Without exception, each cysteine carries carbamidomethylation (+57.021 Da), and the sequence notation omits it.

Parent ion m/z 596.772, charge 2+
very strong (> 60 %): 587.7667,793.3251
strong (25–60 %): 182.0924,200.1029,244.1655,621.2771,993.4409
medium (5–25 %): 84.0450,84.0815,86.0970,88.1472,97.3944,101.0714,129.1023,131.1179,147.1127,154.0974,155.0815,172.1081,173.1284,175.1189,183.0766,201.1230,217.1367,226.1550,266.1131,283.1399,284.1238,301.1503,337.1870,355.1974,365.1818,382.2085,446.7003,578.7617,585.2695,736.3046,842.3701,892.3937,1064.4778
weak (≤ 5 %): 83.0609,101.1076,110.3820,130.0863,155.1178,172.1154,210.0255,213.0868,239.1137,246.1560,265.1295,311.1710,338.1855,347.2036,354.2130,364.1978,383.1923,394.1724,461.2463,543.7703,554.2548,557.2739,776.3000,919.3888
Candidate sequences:
* QATVGDCNTAR 99%
Elemental formula: C45H77N17O19S
Monoisotopic mass: 1191.5302 Da
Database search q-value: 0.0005
Organism: Porites lobata
Order not fixed by the main ion series: none
Assignments: 84.0450: immonium Q-NH3 | 101.0714: a1 | 172.1081: a2 | 173.1284: int(TV-CO) | 175.1189: y1 | 182.0924: b2-H2O | 183.0766: b2-NH3 | 200.1029: b2 | 201.1230: int(TV) | 246.1560: y2 | 283.1399: b3-H2O | 284.1238: b3-NH3 | 301.1503: b3 | 347.2036: y3 | 382.2085: b4-H2O | 383.1923: b4-NH3 | 446.7003: y8 2+ | 461.2463: y4 | 554.2548: b6-H2O | 587.7667: precursor-H2O 2+ | 621.2771: y5 | 736.3046: y6 | 776.3000: y7-NH3 | 793.3251: y7 | 892.3937: y8 | 993.4409: y9 | 1064.4778: y10

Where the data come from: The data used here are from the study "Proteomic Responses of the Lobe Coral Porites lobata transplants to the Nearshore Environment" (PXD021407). Sampled organism(s): Porites lobata. Reciprocal transplant experiment with lobe coral colonies from a polluted nearshore site and a less polluted offshore site, testing whether the populations are locally adapted. Fragments of three colonies per population were back- or cross-transplanted for 30 days (4 origin-by-site treatments) and the coral host proteome was compared. Conditions of this sample: material: coral fragment; extract: host S9 post-mitochondrial protein fraction, tryptic digest. Proteins were proteolysed with trypsin. Acquisition details: instrument Q Exactive, fragmentation HCD.